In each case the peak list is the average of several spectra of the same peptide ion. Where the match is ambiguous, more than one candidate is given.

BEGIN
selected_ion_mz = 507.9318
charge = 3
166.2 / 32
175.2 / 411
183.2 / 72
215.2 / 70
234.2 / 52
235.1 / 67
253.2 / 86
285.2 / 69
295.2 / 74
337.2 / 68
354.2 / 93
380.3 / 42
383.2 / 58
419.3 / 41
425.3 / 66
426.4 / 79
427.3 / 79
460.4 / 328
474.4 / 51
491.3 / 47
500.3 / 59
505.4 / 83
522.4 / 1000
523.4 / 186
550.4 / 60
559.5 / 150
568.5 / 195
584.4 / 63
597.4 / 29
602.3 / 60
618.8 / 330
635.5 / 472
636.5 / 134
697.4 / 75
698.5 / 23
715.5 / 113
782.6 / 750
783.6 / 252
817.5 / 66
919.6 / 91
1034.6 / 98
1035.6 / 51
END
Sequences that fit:
* GDITTN(deam)HFLPIHR (prob. 99%)
Modifications: deamidation on N6
Explained intensity: 75%
Order not shown by the fragments: G1-I3, I11-H12
Fragment matches:
175.2: y1
425.3: y3
522.4: y4
635.5: y5
782.6: y6
919.6: y7
460.4: y7 2+
1034.6: y8
568.5: y9 2+
618.8: y10 2+
295.2: y2-NH3
505.4: y4-NH3
559.5: y9-H2O 2+
523.4: y4 isotope
636.5: y5 isotope
783.6: y6 isotope
1035.6: y8 isotope

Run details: Origin (species): Zea mays. Fragmentation technique: HCD. Low-resolution MS/MS; allow 0.5 m/z on fragment masses.